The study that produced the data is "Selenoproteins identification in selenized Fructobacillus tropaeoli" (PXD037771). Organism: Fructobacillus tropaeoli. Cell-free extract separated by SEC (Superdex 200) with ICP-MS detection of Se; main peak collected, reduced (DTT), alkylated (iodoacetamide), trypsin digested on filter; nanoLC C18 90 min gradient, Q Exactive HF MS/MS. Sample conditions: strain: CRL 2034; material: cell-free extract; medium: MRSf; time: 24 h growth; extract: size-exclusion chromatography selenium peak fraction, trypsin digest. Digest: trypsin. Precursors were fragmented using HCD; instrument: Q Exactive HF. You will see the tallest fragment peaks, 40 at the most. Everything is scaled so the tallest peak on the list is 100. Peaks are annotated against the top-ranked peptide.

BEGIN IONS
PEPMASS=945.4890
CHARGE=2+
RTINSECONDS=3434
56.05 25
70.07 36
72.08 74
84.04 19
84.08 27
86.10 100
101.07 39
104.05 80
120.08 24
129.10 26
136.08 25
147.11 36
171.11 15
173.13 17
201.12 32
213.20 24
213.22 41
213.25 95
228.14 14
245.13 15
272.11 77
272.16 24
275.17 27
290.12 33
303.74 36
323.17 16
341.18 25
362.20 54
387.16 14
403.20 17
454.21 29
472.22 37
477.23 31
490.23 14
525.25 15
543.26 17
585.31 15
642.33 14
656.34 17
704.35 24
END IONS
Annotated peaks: imm. V (72.08) | imm. E-H2O (84.04) | imm. K-NH3 (84.08) | imm. L/I (86.10) | imm. M (104.05) | y1-H2O (129.10) | y1 (147.11) | internal AV (171.11) | y2-NH3 (201.12) | internal NL (228.14) | internal ML (245.13) | b3-H2O (272.11) | internal SIA (272.16) | y3 (275.17) | b3 (290.12) | y4 (362.20) | b4 (403.20) | b5-H2O (472.22) | y5 (477.23) | b5 (490.23) | b6-H2O (585.31) | b7-H2O (656.34) | y7 (704.35)
Proposed peptide: GTMLSIAVAGEGVNLDSGAK
Certainty: highly likely, 90%
Modified residues: none; Theoretical neutral mass: 1888.9564 Da; Error: +3.7 ppm; Measured neutral mass: 1888.963 Da; Order not shown by the fragments: G1-M3, I6-V13, N14-L15, G18-A19